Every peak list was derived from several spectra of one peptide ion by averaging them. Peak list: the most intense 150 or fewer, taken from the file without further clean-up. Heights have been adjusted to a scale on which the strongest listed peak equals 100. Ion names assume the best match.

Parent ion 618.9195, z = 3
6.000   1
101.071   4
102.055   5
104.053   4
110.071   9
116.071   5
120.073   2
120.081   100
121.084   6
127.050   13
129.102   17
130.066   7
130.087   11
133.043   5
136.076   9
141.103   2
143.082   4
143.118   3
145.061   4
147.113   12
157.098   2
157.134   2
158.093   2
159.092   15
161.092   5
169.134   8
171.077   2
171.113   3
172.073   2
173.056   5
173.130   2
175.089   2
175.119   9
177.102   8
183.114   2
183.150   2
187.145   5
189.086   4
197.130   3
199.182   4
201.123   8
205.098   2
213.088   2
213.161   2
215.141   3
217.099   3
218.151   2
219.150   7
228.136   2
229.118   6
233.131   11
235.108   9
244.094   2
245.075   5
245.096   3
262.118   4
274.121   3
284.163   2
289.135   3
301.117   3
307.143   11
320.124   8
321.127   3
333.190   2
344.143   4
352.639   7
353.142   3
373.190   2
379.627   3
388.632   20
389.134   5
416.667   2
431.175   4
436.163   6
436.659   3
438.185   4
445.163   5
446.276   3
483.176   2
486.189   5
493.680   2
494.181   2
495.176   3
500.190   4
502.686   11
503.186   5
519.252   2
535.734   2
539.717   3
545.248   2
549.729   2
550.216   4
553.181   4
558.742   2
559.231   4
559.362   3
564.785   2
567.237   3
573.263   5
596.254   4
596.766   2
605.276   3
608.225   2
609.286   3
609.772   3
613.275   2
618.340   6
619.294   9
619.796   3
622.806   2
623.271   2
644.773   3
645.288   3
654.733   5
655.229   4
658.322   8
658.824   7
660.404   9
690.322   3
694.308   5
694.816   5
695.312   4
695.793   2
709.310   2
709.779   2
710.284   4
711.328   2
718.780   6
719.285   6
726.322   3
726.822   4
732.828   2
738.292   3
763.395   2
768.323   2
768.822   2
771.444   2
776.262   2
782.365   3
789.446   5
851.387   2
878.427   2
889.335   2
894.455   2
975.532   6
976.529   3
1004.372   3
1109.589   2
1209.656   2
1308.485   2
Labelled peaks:
Imm-E 102.055
Imm-M 104.053
Imm-F 120.081
Imm-F isotope 121.084
y(1)-18 129.102
y(1)-17 130.087
Imm-C(cam) 133.043
a(2) 145.061
y(1) 147.113
b(2) 173.056
y(2)-18 289.135
internal GNE 301.117
y(2) 307.143
b(3) 320.124
b(3) isotope 321.127
y(3) 438.185
y(8)-18(2+) 493.680
y(8)-17(2+) 494.181
y(8)(2+) 502.686
y(8)(2+) isotope 503.186
y(4)-17 550.216
y(9)(2+) 559.231
y(4) 567.237
b(6)-18 605.276
y(10)-17(2+) 608.225
b(6) 623.271
y(12)-18(2+) 709.779
y(12)-17(2+) 710.284
y(12)(2+) 718.780
y(12)(2+) isotope 719.285
b(7) 738.292
y(13)(2+) 768.323
y(13)(2+) isotope 768.822
b(8) 851.387
b(9) 1004.372
Best candidate: GDFVGFDIDLGNEMC[Carbamidomethyl]K plus a potassium ion in place of a proton (+37.956 Da), site not determined, firm
From protein: Lysine/arginine/ornithine-binding periplasmic protein (argT, P09551); Location: 46-61; Species: Escherichia coli

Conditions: The sample derives from Escherichia coli. Fragmentation method: HCD.